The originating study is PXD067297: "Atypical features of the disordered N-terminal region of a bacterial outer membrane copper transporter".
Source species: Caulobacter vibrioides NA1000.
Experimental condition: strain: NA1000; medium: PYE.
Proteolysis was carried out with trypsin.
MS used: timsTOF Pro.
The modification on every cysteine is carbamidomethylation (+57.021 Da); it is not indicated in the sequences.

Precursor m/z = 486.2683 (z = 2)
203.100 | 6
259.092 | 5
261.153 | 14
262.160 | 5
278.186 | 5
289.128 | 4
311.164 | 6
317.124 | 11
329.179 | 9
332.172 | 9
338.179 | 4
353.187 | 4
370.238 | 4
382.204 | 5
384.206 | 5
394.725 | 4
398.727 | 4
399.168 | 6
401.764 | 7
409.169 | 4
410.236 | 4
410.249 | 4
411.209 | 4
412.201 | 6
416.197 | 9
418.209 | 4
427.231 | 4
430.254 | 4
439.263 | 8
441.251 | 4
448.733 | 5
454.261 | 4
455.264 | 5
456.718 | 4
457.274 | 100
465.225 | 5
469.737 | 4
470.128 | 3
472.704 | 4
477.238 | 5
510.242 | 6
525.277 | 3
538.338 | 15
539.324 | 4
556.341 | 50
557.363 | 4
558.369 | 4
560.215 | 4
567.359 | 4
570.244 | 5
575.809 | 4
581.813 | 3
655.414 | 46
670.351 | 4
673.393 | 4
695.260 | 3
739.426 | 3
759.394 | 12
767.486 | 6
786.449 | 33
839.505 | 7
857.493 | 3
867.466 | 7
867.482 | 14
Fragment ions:
y2 +NK: 261.15
y4 +PV: 457.27
y5 +V: 556.34
y6 +V: 655.41
y7 +M: 786.45
y8 +A: 857.49
b3 +NAM: 317.12
b4 +V: 416.20
y4-H2O: 439.26
y5-NH3: 539.32
b4-NH3: 399.17
a3: 289.13
internal VPVN: 410.24
Shortlist:
* NAMVVPVNK (0.99)
Elemental formula: C42H74N12O12S
Calculated monoisotopic mass: 970.5270 Da
Precursor error: -5.1 ppm
Share of listed intensity explained: 52%
Cleavages seen: 6 of 8
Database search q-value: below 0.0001
Source protein: Cytochrome c oxidase subunit 2 (coxB, A0A0H3CF54)
Protein positions: 182-190
Taxon: Caulobacter vibrioides